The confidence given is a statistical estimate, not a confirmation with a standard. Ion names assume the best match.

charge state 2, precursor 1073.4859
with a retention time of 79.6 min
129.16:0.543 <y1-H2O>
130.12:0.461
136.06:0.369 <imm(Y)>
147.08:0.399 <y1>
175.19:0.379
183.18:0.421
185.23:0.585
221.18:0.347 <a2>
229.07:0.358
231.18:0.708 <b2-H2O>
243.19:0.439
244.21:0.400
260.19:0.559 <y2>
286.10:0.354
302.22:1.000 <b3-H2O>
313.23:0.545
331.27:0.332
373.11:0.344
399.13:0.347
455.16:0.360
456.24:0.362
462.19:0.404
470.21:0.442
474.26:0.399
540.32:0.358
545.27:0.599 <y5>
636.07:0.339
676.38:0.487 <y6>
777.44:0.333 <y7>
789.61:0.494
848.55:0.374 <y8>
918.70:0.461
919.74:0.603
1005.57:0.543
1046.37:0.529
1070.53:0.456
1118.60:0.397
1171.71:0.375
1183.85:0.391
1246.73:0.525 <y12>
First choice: FTAYDGSSAGPEDATMGLDLK
Reliability: 0.90
Close rivals: -
Chemical formula: C92H140N22O35S | Calculated mass: 2144.9572 Da | Precursor error: +0.0 ppm | Cleavages seen: 7 of 20 | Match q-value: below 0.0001 | Source protein: Cyclopropane fatty-acyl-phospholipid synthase (MSMEI_6119, I7FML1) | Precursor neutral mass: 2144.957 Da | Residues the ladder does not order: F1-A9, G10-D13, G17-D19

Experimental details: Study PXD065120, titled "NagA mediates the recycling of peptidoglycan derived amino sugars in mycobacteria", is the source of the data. The analysed material came from Mycolicibacterium smegmatis. Experimental condition: material: whole cells; medium: Middlebrook 7H9; time: mid-exponential phase (OD600 0.8); genotype: wild type. The protease used was trypsin. The mass spectrometer used for acquisition was Orbitrap Fusion. MS2 resolution: low (0.5 m/z tolerance).